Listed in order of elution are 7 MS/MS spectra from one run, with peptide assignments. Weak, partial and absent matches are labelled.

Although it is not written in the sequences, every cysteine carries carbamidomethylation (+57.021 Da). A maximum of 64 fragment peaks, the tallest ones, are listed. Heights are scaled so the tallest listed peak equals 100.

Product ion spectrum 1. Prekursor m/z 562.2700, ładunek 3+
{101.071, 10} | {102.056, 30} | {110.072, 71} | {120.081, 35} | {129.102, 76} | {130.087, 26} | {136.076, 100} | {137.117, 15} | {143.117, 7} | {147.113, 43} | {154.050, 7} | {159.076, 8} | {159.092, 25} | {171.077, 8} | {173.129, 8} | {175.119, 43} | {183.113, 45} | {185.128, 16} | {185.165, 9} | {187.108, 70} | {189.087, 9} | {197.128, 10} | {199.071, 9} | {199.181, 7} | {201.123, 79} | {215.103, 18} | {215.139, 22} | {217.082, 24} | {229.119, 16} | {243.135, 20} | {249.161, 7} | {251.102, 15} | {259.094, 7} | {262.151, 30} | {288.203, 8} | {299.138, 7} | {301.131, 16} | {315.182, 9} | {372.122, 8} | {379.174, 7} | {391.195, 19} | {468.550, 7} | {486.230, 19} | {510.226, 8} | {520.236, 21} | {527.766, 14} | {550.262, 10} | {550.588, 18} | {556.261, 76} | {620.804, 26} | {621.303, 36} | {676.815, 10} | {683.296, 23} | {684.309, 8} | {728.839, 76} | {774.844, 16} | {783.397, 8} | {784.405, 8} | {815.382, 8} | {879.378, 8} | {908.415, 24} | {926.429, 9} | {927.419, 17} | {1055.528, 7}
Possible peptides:
1) EVSEWKDKYEESR [90%]
Peak annotations: a1 102.056; imm. Y 136.076; imm. W 159.092; y1 175.119; internal VS 187.108; internal SE-CO 189.087; internal SE-H2O 199.071; a2 201.123; internal SE 217.082; b2 229.119; internal EE 259.094; y2 262.151; internal WK 315.182; y3 391.195; y11^3 486.230; y4 520.236; y8^2 527.766; precursor-H2O^3 556.261; y9^2 620.804; y9^2 isotope 621.303; y10-NH3^2 676.815; y5 683.296; y11^2 728.839; y7-H2O 908.415; y7 926.429

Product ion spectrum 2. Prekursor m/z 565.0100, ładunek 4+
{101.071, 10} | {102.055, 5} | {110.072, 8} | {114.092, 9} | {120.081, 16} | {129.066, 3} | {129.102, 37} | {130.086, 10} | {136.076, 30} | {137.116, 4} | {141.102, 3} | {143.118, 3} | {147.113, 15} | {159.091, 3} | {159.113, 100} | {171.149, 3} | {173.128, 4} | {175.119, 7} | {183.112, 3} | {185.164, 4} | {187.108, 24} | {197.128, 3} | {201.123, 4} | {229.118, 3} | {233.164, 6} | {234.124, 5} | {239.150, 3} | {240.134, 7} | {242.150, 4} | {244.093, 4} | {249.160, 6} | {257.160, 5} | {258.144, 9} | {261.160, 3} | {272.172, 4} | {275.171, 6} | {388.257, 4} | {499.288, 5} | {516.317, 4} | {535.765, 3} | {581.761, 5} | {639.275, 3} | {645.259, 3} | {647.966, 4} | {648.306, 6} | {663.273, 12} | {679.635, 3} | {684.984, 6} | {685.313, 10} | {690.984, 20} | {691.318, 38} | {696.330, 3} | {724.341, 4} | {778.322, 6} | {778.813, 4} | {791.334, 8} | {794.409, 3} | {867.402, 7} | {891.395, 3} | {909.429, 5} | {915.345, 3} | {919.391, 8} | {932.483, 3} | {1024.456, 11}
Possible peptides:
1) SVEDRFDQQKN(deam)DYDQLQK [80%]
Peak annotations: imm. Q 101.071; imm. E 102.055; imm. F 120.081; y1-H2O 129.102; y1-NH3 130.086; imm. Y 136.076; y1 147.113; a2 159.113; b2 187.108; internal VE-CO 201.123; internal VE 229.118; internal QL 242.150; internal DQ 244.093; y2-H2O 257.160; y2-NH3 258.144; y2 275.171; y3 388.257; y4-NH3 499.288; y4 516.317; y15^3 647.966; y15^3 isotope 648.306; y16^3 690.984; y16^3 isotope 691.318; y11-NH3^2 696.330; y6 794.409; y7 909.429; y8 1024.456

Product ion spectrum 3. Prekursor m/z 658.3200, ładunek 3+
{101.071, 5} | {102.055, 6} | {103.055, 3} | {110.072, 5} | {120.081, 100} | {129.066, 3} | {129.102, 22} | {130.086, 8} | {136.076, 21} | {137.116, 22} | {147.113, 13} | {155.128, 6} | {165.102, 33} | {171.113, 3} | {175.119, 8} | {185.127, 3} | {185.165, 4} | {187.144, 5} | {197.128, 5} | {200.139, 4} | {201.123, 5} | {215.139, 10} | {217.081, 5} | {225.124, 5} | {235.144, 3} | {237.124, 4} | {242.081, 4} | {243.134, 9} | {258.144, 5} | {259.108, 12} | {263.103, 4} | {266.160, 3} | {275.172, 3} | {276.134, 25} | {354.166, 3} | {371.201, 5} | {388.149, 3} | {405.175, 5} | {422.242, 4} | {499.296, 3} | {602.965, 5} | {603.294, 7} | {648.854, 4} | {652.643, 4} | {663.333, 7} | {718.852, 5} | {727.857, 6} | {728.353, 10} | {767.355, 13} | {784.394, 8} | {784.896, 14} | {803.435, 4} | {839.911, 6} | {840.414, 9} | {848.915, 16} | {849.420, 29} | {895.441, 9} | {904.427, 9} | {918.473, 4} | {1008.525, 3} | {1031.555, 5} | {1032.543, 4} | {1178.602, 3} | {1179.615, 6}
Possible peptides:
1) FQELESETLKSEEFQK with an M+1 precursor [90%]
Peak annotations: imm. Q 101.071; imm. E 102.055; imm. F 120.081; y1-H2O 129.102; y1-NH3 130.086; y1 147.113; internal TL-CO 187.144; internal TL-H2O 197.128; internal TL 215.139; internal ES 217.081; internal EL-H2O 225.124; internal EL 243.134; y2-NH3 258.144; b2-NH3 259.108; y2 275.172; b2 276.134; b3-NH3 388.149; b3 405.175; y3 422.242; y11^2 663.333; y12-H2O^2 718.852; y12^2 727.857; y12^2 isotope 728.353; y6 767.355; y13^2 784.394; y13^2 isotope 784.896; y14-H2O^2 839.911; y14-H2O^2 isotope 840.414; y14^2 848.915; y14^2 isotope 849.420; y7 895.441; b15-H2O^2 904.427; y8 1008.525

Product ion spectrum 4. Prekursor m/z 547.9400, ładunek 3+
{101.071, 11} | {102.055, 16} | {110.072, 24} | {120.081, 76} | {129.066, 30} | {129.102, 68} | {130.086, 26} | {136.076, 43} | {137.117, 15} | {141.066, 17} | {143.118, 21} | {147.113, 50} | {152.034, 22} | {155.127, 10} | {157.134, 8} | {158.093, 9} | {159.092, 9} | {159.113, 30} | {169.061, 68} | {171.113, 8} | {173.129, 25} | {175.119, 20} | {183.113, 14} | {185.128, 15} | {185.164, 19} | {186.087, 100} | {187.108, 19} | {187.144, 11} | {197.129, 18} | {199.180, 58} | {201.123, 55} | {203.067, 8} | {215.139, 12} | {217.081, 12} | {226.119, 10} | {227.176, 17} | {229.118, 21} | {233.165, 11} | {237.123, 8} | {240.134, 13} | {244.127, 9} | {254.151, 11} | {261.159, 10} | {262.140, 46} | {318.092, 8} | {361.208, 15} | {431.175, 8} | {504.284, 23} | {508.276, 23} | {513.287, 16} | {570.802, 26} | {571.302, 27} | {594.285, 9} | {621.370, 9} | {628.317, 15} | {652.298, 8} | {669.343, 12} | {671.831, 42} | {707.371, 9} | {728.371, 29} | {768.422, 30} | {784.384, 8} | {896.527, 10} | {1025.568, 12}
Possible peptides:
1) GQLSDDEKFLFVDK with an M+1 precursor [90%]
Peak annotations: imm. Q 101.071; imm. E 102.055; imm. F 120.081; y1-H2O 129.102; y1-NH3 130.086; y1 147.113; a2 158.093; b2-NH3 169.061; internal LS-CO 173.129; internal LS-H2O 183.113; b2 186.087; internal LS 201.123; internal SD 203.067; internal FL-CO 233.165; y2-H2O 244.127; internal FL 261.159; y2 262.140; internal SDD 318.092; y3 361.208; internal LSDD 431.175; y8-H2O^2 504.284; y4 508.276; y8^2 513.287; y9^2 570.802; y9^2 isotope 571.302; y10^2 628.317; y11^2 671.831; y12^2 728.371; y6 768.422; y7 896.527; y8 1025.568

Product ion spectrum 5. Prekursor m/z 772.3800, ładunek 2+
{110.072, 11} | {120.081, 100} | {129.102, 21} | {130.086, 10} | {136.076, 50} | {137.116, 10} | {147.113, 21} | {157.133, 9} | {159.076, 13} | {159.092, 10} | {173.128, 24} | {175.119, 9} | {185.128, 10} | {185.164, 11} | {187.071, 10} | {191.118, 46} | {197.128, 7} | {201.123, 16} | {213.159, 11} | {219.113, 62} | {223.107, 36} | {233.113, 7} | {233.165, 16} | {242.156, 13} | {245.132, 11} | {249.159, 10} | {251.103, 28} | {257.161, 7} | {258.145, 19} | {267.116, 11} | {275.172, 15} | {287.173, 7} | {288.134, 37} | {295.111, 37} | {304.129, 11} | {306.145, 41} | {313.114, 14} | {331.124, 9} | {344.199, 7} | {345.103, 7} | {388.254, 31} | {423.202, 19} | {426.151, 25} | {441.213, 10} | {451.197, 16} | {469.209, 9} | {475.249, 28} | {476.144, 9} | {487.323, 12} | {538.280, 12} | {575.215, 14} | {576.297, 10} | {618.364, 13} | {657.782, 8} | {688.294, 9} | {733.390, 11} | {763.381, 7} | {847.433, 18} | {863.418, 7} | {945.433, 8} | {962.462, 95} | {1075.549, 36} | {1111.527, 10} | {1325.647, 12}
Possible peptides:
1) FASYIN(deam)NDMVLQK [95%]
Peak annotations: imm. F 120.081; y1-H2O 129.102; y1-NH3 130.086; imm. Y 136.076; y1 147.113; internal AS 159.076; internal VL-CO 185.164; a2 191.118; internal VL 213.159; b2 219.113; internal SY-CO 223.107; internal SY 251.103; y2-H2O 257.161; y2-NH3 258.145; y2 275.172; b3-H2O 288.134; b3 306.145; internal MVL 344.199; internal N(deam)ND 345.103; y3 388.254; a4 441.213; b4-H2O 451.197; b4 469.209; internal N(deam)NDM 476.144; y4 487.323; y9^2 538.280; y5 618.364; y6 733.390; y7 847.433; y8-NH3 945.433; y8 962.462; y9 1075.549; y11 1325.647

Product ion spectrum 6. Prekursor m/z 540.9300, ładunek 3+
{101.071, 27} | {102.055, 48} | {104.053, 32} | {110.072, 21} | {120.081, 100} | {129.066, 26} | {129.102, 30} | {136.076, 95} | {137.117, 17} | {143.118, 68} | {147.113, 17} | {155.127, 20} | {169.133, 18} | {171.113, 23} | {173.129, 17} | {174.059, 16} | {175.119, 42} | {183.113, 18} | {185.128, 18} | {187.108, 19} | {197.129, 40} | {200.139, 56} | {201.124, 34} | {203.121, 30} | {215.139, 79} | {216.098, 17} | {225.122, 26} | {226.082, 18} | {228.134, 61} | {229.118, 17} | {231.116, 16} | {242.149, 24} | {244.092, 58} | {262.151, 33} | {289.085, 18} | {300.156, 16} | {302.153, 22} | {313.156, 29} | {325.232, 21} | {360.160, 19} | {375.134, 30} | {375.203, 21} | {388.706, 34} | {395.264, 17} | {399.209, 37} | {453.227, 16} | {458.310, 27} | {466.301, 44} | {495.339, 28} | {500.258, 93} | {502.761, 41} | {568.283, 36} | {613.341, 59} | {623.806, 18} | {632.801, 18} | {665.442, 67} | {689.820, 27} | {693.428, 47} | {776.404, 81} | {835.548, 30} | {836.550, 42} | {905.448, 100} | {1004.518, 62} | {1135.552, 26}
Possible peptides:
1) AGLNEMVEYITHSR with an M+1 precursor [80%]
2) AGLN(deam)EMVEYITHSR [10%]
The 1 Da shift has two readings: isotope or deamidation.
Peak annotations for the first candidate: a2 101.071; imm. E 102.055; imm. M 104.053; imm. H 110.072; b2 129.066; imm. Y 136.076; internal GL-CO 143.118; internal GL 171.113; y1 175.119; internal IT-H2O 197.129; internal LN-CO 200.139; internal VE-CO 201.124; internal MV-CO 203.121; internal IT 215.139; internal NE-CO 216.098; internal NE-H2O 226.082; internal LN 228.134; internal VE 229.118; internal MV 231.116; b3 242.149; internal NE 244.092; y2 262.151; internal EMV 360.160; internal NEM 375.134; y6^2 388.706; y3 399.209; y7^2 453.227; y4 500.258; y8^2 502.761; y9^2 568.283; y5 613.341; y10^2 632.801; y11^2 689.820; y6 776.404; y7 905.448; y8 1004.518; y9 1135.552

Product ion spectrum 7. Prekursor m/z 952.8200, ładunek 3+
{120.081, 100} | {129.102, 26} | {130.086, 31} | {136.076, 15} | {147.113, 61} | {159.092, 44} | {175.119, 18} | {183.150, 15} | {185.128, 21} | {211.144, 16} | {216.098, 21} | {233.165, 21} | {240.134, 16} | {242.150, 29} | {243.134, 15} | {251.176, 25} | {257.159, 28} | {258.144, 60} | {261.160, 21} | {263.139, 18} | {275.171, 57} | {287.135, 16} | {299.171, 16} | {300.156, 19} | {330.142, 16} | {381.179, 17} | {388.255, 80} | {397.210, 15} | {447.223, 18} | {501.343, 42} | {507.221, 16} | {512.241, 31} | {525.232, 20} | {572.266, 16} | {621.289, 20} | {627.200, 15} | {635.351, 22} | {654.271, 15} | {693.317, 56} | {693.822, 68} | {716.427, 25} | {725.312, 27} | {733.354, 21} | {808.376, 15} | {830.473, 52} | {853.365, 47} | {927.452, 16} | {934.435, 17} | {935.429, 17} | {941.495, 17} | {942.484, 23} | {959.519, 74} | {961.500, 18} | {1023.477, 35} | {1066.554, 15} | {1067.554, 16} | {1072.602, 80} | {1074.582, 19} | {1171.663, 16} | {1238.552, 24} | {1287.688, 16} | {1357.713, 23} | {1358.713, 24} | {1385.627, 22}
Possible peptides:
1) SGPPGEEAQVASQFIADVIENSQIIQK with an M+1 precursor [90%]
Peak annotations: imm. F 120.081; y1-H2O 129.102; y1-NH3 130.086; y1 147.113; internal IA 185.128; internal SQ 216.098; internal FI-CO 233.165; internal QI 242.150; internal IE 243.134; y4^2 251.176; y2-H2O 257.159; y2-NH3 258.144; internal FI 261.160; y2 275.171; internal ASQ 287.135; internal AQV 299.171; internal IAD 300.156; internal NSQ 330.142; internal PPGE 381.179; y3 388.255; internal FIAD 447.223; y4 501.343; b6-H2O 507.221; b6 525.232; b7 654.271; y6 716.427; b8 725.312; y7 830.473; b9 853.365; b10-H2O 934.435; b10-NH3 935.429; y8-H2O 941.495; y8-NH3 942.484; y8 959.519; b11 1023.477; y9 1072.602; y10 1171.663; b13 1238.552; y12 1357.713; y12 isotope 1358.713; b14 1385.627

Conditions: The sample analysed here came from Homo sapiens. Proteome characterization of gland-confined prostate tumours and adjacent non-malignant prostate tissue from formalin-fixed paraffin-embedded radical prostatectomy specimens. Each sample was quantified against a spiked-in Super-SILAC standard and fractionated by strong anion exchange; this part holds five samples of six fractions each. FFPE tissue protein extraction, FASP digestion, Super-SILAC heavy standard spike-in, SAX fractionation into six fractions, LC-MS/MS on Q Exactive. Recorded for this sample: material: prostate tissue, formalin-fixed paraffin-embedded; method: Super-SILAC spike-in standard, SAX fractionation, Q Exactive; extract: whole cell protein extract, FASP digest. Protein cleavage by trypsin. Fragmented using HCD.